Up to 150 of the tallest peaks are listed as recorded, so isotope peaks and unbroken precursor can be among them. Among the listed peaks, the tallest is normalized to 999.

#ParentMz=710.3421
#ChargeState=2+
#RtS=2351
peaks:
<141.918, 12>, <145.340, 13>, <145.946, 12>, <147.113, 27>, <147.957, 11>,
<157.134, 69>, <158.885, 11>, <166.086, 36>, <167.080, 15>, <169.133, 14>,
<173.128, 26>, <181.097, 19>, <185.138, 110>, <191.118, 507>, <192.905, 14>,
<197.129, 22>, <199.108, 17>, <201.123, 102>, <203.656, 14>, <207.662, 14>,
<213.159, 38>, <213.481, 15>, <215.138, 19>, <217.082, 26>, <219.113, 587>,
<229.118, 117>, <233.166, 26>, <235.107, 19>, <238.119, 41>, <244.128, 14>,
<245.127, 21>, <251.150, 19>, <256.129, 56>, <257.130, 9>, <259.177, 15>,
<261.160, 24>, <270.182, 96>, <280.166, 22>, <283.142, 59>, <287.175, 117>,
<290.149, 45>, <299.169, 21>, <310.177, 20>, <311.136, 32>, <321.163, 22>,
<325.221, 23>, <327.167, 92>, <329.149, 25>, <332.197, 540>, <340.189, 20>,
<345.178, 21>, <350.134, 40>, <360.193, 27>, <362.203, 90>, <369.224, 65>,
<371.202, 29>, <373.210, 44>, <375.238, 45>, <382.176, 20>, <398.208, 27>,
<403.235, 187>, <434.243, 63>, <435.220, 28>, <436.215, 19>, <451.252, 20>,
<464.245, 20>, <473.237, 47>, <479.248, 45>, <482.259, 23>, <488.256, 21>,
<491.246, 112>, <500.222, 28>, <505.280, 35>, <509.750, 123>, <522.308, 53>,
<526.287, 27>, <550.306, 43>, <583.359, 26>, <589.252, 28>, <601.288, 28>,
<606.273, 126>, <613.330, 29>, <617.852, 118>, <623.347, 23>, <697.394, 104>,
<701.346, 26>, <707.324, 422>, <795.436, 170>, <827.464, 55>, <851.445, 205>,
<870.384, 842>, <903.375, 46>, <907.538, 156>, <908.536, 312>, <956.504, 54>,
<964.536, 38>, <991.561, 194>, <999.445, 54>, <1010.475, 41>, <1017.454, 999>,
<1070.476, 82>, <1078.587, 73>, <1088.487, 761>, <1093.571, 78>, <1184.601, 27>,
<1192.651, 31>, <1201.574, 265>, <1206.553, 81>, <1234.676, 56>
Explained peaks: y1 +K = 147.113, y3 +NT = 362.203, y4 +E = 491.246, y5 +D = 606.273, y6 +T = 707.324, y7 +Y = 870.384, y8 +F = 1017.454, y9 +A = 1088.487, y10 +L = 1201.574, y10 2+ = 601.288, b2 +AF = 219.113, b3 +L = 332.197, b4 +A = 403.235, b5 +F = 550.306, y3-NH3 = 345.178, y4-H2O = 473.237, y5-NH3 = 589.252, y8-H2O = 999.445, y8-H2O 2+ = 500.222, y9-H2O = 1070.476, a2 = 191.118, a4 = 375.238, a5 = 522.308, TD internal = 217.082, FL-CO internal = 233.166, FL internal = 261.160, AFY internal = 382.176
Proposed sequence: AFLAFYTDENTK
Posterior probability: 99%
Modifications: none
Calculated monoisotopic mass: 1418.6718 Da
Mass error: -1.5 ppm
Bonds covered: 9 of 11
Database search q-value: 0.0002
Precursor neutral mass: 1418.670 Da
Order taken from the database: A1-F2, N10-T11
Likely co-fragmented peptide: EVVELPMLHPEK/2 at m/z 710.88, with b2 = 229.118, y3 = 373.210, y5 = 623.347, y7 = 851.445, y9 = 1093.571

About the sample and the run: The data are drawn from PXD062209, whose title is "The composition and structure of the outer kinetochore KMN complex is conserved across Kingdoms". This one is from Arabidopsis thaliana. Conditions of this sample: material: cell suspension culture; extract: GSrhino affinity purification, on-bead digest. Proteolysis: trypsin. Mass spectrometer: Q Exactive.